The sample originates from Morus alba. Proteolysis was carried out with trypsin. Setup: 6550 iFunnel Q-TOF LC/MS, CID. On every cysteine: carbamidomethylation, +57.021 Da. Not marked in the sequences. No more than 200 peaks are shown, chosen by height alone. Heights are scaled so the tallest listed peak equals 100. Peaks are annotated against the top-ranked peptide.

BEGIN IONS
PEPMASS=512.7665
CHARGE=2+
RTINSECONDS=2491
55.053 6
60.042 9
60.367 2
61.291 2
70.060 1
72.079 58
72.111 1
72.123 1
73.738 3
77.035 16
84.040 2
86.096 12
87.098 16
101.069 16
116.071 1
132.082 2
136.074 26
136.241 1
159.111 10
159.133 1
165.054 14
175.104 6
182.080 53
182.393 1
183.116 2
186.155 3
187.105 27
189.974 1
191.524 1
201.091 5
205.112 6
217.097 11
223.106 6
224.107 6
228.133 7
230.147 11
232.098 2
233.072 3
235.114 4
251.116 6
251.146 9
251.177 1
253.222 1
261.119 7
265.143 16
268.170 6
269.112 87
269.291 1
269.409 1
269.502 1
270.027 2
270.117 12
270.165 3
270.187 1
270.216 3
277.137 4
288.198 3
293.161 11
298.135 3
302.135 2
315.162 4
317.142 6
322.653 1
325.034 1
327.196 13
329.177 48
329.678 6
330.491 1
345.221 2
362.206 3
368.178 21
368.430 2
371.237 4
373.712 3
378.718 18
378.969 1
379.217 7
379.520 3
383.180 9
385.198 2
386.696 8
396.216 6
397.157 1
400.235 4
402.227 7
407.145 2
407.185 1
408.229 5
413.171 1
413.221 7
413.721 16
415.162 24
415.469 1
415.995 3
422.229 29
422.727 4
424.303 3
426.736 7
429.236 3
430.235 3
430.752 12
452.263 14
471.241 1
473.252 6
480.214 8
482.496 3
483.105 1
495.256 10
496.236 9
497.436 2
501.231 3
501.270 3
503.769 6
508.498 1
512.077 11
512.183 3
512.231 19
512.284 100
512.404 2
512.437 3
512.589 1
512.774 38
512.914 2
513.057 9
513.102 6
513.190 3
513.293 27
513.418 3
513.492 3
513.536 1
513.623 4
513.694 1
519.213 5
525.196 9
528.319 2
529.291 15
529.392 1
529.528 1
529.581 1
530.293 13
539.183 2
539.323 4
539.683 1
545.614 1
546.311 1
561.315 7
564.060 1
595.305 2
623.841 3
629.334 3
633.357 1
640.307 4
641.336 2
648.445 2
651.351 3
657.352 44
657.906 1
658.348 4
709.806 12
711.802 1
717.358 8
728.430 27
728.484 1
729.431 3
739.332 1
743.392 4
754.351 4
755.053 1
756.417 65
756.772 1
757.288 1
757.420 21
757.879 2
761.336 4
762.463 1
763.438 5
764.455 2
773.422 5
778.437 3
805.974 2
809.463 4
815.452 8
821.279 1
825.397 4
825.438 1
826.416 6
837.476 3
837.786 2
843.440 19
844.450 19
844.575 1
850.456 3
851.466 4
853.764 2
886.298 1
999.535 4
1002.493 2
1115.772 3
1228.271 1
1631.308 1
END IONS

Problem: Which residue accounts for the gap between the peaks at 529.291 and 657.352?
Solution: That is a gap of 128.061, so it matches glutamine (Q) (residue mass 128.059).

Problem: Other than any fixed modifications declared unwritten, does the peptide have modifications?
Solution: The answer is no.

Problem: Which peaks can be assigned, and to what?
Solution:
imm V 72.08
imm L/I 86.10
imm Q 101.07
imm Y 136.07
y1 182.08
int(VQ) 228.13
y2 269.11
b2 317.14
b5 2+ 329.18
b5 2+ isotope 329.68
y3 368.18
b6 2+ 378.72
b6 2+ isotope 379.22
a3 402.23
b7-H2O 2+ 413.22
b7-NH3 2+ 413.72
b7 2+ 422.23
b7 2+ isotope 422.73
y4 496.24
prec-H2O 2+ 503.77
b4 529.29
y5 595.31
b5 657.35
b6 756.42
b6 isotope 757.42
a7 815.45
b7-H2O 825.44
b7-NH3 826.42
b7 843.44
b7 isotope 844.45

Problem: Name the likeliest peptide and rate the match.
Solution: RCIVQVSY
P(correct): 90%
Next best: n/a

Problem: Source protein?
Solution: S-adenosylmethionine synthase (L484_013867, W9QYE6, Morus notabilis), residues 301 to 308; number of other genes with the same peptide: 3.

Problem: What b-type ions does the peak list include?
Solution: b2, b4, b5, b6 and b7.

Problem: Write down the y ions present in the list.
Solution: y1, y2, y3, y4 and y5.

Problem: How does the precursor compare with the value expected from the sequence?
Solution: We calculate m/z 512.7659, so the error is +1.3 ppm.